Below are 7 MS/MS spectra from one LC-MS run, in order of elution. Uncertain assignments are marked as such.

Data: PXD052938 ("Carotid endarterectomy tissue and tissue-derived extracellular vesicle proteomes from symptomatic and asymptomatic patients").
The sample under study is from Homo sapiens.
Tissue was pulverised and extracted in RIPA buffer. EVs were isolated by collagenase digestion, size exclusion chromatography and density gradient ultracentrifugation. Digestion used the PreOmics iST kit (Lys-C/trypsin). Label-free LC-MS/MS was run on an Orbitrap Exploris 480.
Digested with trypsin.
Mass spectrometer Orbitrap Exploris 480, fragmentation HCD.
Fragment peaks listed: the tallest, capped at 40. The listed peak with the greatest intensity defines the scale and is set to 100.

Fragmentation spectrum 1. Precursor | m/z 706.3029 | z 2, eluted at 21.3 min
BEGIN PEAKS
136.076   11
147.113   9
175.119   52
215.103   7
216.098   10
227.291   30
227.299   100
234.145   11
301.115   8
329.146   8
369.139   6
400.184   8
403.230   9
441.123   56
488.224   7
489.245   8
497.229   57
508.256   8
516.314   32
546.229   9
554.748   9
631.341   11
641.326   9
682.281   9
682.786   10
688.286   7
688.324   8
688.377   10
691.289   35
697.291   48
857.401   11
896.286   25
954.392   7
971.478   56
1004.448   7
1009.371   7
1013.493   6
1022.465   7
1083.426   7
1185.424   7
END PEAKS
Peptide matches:
1. SSEDPNEDIVER with a sodium ion in place of a proton (+21.982 Da); the site is not settled, 0.40
Ions assigned: y1 (175.119), y3 (403.230), b4 (441.123), y4 (516.314), y5 (631.341), precursor-H2O(2+) (697.291), y7-NH3 (857.401), b8 (896.286), y8 (971.478), b9 (1009.371)

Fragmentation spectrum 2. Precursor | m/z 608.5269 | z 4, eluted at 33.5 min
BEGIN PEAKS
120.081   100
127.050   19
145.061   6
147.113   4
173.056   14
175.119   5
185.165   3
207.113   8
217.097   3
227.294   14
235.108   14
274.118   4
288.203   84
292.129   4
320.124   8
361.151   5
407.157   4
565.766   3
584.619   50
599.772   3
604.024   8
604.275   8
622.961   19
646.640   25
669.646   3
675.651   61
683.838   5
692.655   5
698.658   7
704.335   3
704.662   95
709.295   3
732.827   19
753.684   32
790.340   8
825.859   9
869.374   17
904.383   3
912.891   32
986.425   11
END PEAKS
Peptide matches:
1. GDFSSANN[Deamidated]RDNTYNRVSEDLR, 0.45
2. GDFSSAN[Deamidated]NRDNTYNRVSEDLR, 0.35
Ions assigned for the first candidate: immonium F (120.081), a2 (145.061), b2 (173.056), y1 (175.119), internal FS-CO (207.113), internal FS-H2O (217.097), internal FS (235.108), y2 (288.203), a3 (292.129), b3 (320.124), b4 (407.157), precursor-H2O(4+) (604.024), precursor-NH3(4+) (604.275), y15(3+) (622.961), y16(3+) (646.640), y17(3+) (675.651), y11(2+) (683.838), y18(3+) (704.662), y19(3+) (753.684)

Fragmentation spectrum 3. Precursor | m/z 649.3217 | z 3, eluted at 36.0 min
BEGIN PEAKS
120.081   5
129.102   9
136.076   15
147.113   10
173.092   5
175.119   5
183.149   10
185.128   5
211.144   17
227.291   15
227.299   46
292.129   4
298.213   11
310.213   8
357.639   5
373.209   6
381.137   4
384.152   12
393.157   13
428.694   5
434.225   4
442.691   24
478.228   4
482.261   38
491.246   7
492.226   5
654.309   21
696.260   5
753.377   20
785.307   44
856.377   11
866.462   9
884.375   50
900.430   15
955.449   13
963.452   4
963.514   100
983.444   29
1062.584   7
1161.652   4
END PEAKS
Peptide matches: none found

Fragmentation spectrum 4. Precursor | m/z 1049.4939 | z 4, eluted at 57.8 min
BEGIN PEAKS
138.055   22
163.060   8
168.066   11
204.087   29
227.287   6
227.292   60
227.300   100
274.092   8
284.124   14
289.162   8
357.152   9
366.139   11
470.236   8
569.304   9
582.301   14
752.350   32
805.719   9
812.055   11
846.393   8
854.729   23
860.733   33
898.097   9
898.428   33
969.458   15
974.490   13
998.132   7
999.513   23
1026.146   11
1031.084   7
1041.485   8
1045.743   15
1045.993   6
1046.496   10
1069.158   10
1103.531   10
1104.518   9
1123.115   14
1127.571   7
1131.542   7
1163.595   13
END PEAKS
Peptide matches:
1. EQGLRDIASTPHELYRN[Deamidated]DYATM[Oxidation]LPDSTEIDQDTINR, 0.30
2. EQ[Deamidated]GLRDIASTPHELYRNDYATM[Oxidation]LPDSTEIDQDTINR, 0.15
Ions assigned for the first candidate: y2 (289.162), y13(2+) (752.350), b23(3+) (898.097), y8 (974.490), y9 (1103.531)

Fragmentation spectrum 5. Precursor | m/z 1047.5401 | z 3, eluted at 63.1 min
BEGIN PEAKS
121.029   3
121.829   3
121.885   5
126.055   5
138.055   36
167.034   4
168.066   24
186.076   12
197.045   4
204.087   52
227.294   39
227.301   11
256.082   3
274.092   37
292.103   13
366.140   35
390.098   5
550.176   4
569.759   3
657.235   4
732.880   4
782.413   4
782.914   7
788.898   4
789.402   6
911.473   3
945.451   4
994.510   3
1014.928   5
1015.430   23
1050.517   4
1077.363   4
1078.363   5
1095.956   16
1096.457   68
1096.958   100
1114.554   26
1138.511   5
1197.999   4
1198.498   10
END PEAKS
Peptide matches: none found

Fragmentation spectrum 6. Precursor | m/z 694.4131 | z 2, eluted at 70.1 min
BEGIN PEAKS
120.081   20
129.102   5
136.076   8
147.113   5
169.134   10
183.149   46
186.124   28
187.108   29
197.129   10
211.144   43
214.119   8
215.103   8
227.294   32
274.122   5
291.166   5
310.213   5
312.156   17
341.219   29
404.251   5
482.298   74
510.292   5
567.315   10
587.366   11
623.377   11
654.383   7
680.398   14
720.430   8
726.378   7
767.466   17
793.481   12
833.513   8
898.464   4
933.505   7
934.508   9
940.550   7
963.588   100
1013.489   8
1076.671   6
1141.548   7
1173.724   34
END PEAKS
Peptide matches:
1. N[Deamidated]VPLPVIAELPPK, 0.95
Chemical formula: C66H110N14O18
Calculated mass: 1386.8123 Da
Ions assigned: y1-H2O (129.102), y1 (147.113), internal VP-CO (169.134), internal PL-CO (183.149), a2 (187.108), internal VP (197.129), internal PL (211.144), b2 (215.103), internal VPL (310.213), b3 (312.156), y3 (341.219), y9(2+) (482.298), internal PVIAE (510.292), y11(2+) (587.366), internal PVIAEL (623.377), y6 (654.383), y7 (767.466), y9 (963.588), y10 (1076.671), y11 (1173.724)

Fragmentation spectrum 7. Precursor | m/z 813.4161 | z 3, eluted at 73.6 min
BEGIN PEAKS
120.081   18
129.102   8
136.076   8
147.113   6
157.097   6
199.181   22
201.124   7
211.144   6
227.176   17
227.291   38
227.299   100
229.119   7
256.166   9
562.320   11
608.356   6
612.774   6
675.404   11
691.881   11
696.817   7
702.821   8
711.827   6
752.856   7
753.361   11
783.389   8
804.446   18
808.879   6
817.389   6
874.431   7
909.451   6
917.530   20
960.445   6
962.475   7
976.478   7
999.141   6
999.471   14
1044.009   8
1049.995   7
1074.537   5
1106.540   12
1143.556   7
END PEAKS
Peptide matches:
1. ILLM[Oxidation]DLNEEDPTVLELGITGSK + a sodium ion in place of a proton (+21.982 Da) (site open), 0.40
Ions assigned: y1-H2O (129.102), y1 (147.113), a2 (199.181), b2 (227.176), y6 (562.320), y7 (675.404), y8 (804.446), y9 (917.530), y18(2+) (976.478), y19(2+) (1049.995), y20-CH4SO(2+) (1074.537), y20(2+) (1106.540)